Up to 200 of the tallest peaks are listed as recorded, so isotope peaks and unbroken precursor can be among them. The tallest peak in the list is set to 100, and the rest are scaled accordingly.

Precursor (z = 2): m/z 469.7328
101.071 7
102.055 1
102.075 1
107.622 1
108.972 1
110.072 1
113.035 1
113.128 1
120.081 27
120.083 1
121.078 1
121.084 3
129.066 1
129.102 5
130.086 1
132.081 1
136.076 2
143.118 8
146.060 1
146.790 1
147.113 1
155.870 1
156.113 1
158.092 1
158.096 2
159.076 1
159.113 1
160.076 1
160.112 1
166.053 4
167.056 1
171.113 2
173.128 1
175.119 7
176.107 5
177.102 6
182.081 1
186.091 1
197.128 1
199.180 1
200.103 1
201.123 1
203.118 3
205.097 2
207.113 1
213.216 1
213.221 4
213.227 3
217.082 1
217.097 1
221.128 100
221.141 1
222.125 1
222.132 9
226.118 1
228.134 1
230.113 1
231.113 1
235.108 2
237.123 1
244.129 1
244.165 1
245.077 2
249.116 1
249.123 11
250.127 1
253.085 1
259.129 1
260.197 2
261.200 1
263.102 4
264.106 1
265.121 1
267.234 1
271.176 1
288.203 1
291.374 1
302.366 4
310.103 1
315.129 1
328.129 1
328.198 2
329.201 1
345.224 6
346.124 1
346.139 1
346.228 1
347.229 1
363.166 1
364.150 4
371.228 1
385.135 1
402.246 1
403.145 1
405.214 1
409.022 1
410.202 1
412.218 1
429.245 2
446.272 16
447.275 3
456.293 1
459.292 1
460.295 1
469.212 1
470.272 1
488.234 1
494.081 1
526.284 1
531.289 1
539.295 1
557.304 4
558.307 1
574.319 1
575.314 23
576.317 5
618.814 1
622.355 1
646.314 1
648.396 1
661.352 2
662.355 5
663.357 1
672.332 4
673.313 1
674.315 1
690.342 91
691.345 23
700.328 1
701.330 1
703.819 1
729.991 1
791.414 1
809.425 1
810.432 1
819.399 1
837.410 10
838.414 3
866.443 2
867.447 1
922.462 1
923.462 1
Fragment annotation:
175.119 y1 +R
288.203 y2 +I
345.224 y3 +G
446.272 y4 +T
575.314 y5 +E
690.342 y6 +D
837.410 y7 +F
249.123 b2 +TF
364.150 b3 +D
158.092 y1-NH3
271.176 y2-NH3
328.198 y3-NH3
429.245 y4-NH3
557.304 y5-H2O
672.332 y6-H2O
673.313 y6-NH3
819.399 y7-H2O
410.202 y7-H2O²⁺
231.113 b2-H2O
346.139 b3-H2O
221.128 a2
143.118 int. GI-CO
159.076 int. TG
171.113 int. GI
217.082 int. DE-CO
235.108 int. FD-CO
245.077 int. DE
263.102 int. FD
346.124 int. DET
403.145 int. DETG
102.055 Imm-E
120.081 Imm-F
121.084 Imm-F iso1
222.132 a2 iso1
250.127 b2 iso1
264.106 int. FD iso1
329.201 y3-NH3 iso1
346.228 y3 iso1
447.275 y4 iso1
558.307 y5-H2O iso1
576.317 y5 iso1
674.315 y6-NH3 iso1
691.345 y6 iso1
838.414 y7 iso1
ID: TFDETGIR, 99%
Elemental formula: C40H63N11O15 | Monoisotopic mass: 937.4505 Da | Mass error: +0.6 ppm | Share of listed intensity explained: 80% | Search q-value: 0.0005 | From protein: ATP-dependent protease ATPase subunit HslU (hslU, Q5ZXU0) | Protein's organism: Legionella pneumophila | Measured neutral mass: 937.451 Da | Cleavage: one end was not made by the enzyme | Residues whose order the peaks leave open: none

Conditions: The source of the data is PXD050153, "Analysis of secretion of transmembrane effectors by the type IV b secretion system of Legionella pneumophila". Derived from Legionella pneumophila. Enzyme: trypsin. Instrument = Q Exactive; fragmentation = HCD.